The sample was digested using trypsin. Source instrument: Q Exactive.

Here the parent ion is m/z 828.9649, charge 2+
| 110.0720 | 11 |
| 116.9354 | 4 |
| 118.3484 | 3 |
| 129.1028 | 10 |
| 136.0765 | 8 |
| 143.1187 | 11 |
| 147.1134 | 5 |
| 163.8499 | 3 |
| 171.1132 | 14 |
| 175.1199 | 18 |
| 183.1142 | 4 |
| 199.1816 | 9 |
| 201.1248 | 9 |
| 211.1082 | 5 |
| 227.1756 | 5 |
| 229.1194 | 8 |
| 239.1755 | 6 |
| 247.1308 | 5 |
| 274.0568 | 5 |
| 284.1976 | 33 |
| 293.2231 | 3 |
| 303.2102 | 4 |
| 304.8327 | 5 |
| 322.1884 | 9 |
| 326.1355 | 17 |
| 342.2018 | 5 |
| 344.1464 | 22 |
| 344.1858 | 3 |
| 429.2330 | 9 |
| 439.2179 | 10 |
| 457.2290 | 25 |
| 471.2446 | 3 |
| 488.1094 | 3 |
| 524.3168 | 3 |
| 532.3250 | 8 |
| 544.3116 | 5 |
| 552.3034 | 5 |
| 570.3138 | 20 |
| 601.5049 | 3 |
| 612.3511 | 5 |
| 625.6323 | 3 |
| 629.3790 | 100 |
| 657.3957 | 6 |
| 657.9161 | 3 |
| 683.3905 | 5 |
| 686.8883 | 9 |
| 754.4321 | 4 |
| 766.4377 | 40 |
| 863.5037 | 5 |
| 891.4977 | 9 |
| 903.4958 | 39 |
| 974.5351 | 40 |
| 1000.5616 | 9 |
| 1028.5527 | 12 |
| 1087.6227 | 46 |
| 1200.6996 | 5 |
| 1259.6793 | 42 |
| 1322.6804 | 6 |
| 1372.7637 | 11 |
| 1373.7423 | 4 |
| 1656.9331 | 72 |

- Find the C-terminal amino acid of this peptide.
  Arginine, written R.

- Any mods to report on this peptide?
  The answer is no.

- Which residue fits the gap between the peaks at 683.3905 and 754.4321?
  The observed gap, 71.0416, agrees with the residue mass of alanine (A), 71.0371.

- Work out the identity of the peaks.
  175.1199 (y1), 322.1884 (y2), 532.3250 (y4), 629.3790 (y5), 766.4377 (y6), 903.4958 (y7), 974.5351 (y8), 1087.6227 (y9), 544.3116 (y9^2), 1200.6996 (y10), 657.3957 (y11^2), 229.1194 (b2), 344.1464 (b3), 457.2290 (b4), 570.3138 (b5), 683.3905 (b6), 754.4321 (b7), 891.4977 (b8), 1028.5527 (b9), 612.3511 (y5-NH3), 211.1082 (b2-H2O), 326.1355 (b3-H2O), 439.2179 (b4-H2O), 552.3034 (b5-H2O), 201.1248 (a2), 429.2330 (a4), 863.5037 (a8), 1000.5616 (a9), 1656.9331 (parent), 199.1816 (internal LI-CO), 227.1756 (internal LI), 342.2018 (internal DLI), 110.0720 (H immonium)

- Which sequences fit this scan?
  EVDLIIAHHPPIFR
Confidence in the match: 99%

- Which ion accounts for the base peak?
  m/z 629.3790 is assigned as y5, that is, the last 5 residues (PPIFR), charge 1+.

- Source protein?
  GTP cyclohydrolase 1 type 2 homolog (yqfO, P54472), residues 61 to 74.

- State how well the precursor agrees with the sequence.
  The m/z should be 828.9647 in theory, so the error is +0.3 ppm.